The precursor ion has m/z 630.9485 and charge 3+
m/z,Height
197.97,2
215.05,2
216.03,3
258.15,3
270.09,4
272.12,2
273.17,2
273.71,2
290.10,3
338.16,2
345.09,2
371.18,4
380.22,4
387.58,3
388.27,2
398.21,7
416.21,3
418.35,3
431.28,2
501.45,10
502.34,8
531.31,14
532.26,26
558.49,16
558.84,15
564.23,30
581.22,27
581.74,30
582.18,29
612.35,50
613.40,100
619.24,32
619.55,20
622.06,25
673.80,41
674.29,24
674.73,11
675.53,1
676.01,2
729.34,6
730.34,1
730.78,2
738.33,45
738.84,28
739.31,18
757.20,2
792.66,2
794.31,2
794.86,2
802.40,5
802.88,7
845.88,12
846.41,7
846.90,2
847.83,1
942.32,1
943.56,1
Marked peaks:
- 418.35: y4
- 558.84: y10^2
- 674.29: y12^2 +DD
- 738.33: y13^2 +E
- 802.40: y14^2 +Q
- 845.88: y15^2 +S
- 564.23: y15^3
- 416.21: b4
- 270.09: b3-18
- 398.21: b4-18
Candidate: EASQEDDNNNVEKPSSK, probability 0.99
Modified residues: none; Explained intensity: 21%; Bonds covered: 6 of 16; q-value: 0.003; Protein match: Nucleoporin NUP2 (NUP2, P32499); Order not fixed by the main ion series: E1-A2, N8-K13, P14-K17

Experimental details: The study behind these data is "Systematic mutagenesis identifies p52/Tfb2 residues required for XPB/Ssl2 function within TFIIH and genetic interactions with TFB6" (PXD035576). The sample was sourced from Saccharomyces cerevisiae. The sample: material: Rad3-protein A immunoprecipitate (TFIIH) from whole-cell extract; medium: CSM minus leucine; extract: IgG pull-down, TEV elution, trypsin digest. Peptides were generated by digestion with trypsin. Measurements were performed with Orbitrap Eclipse as the instrument. Expect fragment mass errors of up to 0.5 m/z.